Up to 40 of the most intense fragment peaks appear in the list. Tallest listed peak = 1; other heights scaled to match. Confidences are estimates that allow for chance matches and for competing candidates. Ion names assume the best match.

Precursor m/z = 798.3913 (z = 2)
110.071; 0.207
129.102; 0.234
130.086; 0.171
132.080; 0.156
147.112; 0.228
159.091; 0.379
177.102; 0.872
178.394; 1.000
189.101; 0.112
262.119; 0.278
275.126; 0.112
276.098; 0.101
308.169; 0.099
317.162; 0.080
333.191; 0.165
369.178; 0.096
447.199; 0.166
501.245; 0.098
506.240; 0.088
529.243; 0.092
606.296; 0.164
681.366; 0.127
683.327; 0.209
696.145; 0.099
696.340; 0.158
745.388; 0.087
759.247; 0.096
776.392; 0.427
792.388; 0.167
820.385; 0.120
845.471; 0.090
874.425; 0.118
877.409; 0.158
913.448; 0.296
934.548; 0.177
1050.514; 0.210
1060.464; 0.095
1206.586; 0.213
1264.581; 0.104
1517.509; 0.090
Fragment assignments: 147.112 (y1), 333.191 (y2), 606.296 (y5), 776.392 (y7), 913.448 (y8), 1050.514 (y9), 696.340 (y13++), 262.119 (b2), 447.199 (b4), 683.327 (b6), 820.385 (b7), 877.409 (b8), 1206.586 (b11), 129.102 (y1-H2O), 130.086 (y1-NH3), 501.245 (y4-H2O), 529.243 (b5-NH3), 177.102 (a1), 792.388 (a7), 275.126 (int. HH), 308.169 (int. HGL), 110.071 (H immonium), 159.091 (W immonium)
Candidate: [Carbamidomethyl]-FGQGVHHGLSEGWK
Probability: 90%
Elemental formula: C72H102N22O20 | Mass error: +2.5 ppm | Source protein: Suprabasin (SBSN, Q6UWP8) | Species: Homo sapiens | Order not fixed by the main ion series: Q3-G4, S10-E11

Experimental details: organism=Homo sapiens. Paired proteomic study of facial skin from professional drivers, whose one side of the face receives more sun through the vehicle window than the other. Each participant gave one sample from each side of the face; this dataset is the validation cohort of seven bus drivers, compared to an earlier cohort measured on another instrument. Proteins were digested with trypsin. Fragment spectra were generated by HCD and measured on Orbitrap Fusion Lumos.